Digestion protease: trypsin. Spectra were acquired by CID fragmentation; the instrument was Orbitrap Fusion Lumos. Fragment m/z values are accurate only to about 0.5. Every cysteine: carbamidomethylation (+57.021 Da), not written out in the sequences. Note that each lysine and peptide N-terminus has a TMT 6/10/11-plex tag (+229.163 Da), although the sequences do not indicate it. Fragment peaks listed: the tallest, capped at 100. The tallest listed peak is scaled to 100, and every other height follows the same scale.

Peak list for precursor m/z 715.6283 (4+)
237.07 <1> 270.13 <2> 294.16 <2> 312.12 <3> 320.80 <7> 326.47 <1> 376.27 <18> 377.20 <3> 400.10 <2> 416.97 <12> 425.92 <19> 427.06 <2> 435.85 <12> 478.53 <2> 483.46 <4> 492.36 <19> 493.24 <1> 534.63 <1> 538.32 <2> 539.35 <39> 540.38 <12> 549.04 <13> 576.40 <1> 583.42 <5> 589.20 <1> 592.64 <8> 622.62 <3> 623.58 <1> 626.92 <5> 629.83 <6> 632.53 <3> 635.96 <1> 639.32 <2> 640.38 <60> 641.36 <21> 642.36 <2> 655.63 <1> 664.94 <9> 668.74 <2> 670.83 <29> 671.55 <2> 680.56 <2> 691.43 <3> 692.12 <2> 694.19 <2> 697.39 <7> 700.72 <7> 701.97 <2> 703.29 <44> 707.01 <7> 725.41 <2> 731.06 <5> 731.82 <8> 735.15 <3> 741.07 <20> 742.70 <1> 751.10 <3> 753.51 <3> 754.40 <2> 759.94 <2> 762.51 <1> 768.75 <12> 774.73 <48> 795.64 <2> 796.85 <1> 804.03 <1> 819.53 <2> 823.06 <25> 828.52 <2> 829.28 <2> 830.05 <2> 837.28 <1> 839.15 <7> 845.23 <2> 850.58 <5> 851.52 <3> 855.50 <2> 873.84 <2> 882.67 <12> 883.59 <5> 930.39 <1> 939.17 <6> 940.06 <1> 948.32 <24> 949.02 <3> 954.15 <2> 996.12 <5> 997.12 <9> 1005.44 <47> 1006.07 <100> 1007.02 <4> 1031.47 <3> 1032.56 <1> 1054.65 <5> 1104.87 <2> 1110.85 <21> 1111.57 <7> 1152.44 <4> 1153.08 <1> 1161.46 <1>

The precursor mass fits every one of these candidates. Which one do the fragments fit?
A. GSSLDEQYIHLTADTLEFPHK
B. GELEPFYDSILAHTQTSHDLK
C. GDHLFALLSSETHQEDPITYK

C, sequence GDHLFALLSSETHQEDPITYK.

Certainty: 99%
Marked peaks:
m/z 640.38: y3
m/z 774.73: y18^3+ or b19^3+
m/z 1005.44: b16^2+
m/z 703.29: b17^3+
m/z 539.35: y2
m/z 670.83: b16^3+
m/z 948.32: b15^2+
m/z 1110.85: b18^2+
m/z 641.36: y3 iso1
m/z 741.07: b18^3+
m/z 425.92: y5^2+
m/z 492.36: b7^2+
m/z 376.27: y1
m/z 549.04: b8^2+
m/z 540.38: y2 iso1
m/z 435.85: b6^2+
m/z 882.67: y13^2+
m/z 592.64: b9^2+
m/z 320.80: y3^2+
m/z 839.15: y12^2+
m/z 850.58: y5
m/z 753.51: y4
m/z 851.52: y5 iso1
m/z 751.10: b12^2+
m/z 819.53: b13^2+
m/z 795.64: y11^2+
m/z 754.40: y4 iso1